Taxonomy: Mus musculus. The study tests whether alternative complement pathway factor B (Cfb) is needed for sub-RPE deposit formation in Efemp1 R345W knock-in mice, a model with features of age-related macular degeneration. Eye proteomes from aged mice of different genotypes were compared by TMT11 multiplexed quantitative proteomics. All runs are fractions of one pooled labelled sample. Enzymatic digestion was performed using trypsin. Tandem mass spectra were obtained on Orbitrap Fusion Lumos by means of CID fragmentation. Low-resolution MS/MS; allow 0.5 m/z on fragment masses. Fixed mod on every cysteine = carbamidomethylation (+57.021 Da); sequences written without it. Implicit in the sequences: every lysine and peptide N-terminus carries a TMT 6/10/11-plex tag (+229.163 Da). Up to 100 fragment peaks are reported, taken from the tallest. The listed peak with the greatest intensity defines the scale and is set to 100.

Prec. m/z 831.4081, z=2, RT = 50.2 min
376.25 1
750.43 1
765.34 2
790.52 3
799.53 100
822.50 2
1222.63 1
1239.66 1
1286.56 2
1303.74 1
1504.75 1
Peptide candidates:
1) ESW[Trp->Kynurenin]EM[Oxidation]SSAEK (prob. 0.40)
Ions assigned:
y1	376.25
y5	750.43
b4	765.34